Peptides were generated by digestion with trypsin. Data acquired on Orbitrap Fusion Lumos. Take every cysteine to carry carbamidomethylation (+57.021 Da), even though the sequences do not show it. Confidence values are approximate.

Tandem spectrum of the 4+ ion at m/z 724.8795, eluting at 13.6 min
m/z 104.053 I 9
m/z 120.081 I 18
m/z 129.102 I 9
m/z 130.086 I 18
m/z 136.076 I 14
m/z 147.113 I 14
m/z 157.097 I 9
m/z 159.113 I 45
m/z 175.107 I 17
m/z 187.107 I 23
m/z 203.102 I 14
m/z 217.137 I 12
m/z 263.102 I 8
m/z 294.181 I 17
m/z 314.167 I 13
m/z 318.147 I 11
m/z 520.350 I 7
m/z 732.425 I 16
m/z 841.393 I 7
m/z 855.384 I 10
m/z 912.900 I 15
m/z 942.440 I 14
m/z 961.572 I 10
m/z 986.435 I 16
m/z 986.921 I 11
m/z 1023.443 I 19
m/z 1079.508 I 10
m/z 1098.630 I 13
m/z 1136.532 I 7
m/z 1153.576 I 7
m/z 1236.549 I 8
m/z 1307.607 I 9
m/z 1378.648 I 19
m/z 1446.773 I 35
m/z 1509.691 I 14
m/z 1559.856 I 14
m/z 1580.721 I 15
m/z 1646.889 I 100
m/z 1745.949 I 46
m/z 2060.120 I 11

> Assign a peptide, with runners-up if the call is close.
SVMLENYSNLVSLGYQHTKPDIIFK, very high, 99%

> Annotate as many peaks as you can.
104.053: imm M
120.081: imm F
129.102: y1-H2O
130.086: y1-NH3
136.076: imm Y
147.113: y1
159.113: a2
187.107: b2
294.181: y2
318.147: b3
520.350: y4
732.425: y6
961.572: y8
1098.630: y9
1446.773: y12
1559.856: y13
1646.889: y14
1745.949: y15
2060.120: y18

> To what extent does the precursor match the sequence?
We calculate m/z 724.8783, so the error is +1.7 ppm.